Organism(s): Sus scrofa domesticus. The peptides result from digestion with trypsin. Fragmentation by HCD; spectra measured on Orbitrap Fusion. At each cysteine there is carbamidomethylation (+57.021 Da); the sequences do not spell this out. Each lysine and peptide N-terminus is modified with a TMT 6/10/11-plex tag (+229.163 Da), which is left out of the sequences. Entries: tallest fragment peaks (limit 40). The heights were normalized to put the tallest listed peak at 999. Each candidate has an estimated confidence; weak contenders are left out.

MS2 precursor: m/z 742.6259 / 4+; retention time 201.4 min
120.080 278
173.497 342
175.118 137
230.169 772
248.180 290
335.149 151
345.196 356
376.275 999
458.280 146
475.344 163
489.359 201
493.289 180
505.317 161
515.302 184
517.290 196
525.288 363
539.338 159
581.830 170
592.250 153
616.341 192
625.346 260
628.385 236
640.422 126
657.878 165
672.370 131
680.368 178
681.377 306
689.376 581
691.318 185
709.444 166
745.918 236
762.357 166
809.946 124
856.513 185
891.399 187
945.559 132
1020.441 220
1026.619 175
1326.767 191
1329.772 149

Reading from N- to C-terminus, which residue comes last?
Residue: arginine (R).

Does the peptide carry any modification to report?
Yes. Modification list: oxidation on M2.

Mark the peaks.
y(1) 175.118; whole tag 230.169; y(2) 335.149; b(5)^2 525.288; b(6)^2 581.830; y(4) 592.250; b(7)-H2O^2 616.341; b(7)^2 625.346; b(8)-H2O^2 680.368; b(8)^2 689.376; y(5) 691.318; b(9)^2 745.918; y(6) 762.357; b(10)^2 809.946; y(7) 891.399; y(8) 1020.441

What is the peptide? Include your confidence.
1. KM(+15.99)EADLSQLQTEVEEAVQECR (99%)

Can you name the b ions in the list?
b5, b6, b7, b8, b9 and b10.

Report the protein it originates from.
Myosin-7 (MYH7, P79293), residues 1729 to 1749 (not unique: other genes encoding it, 8).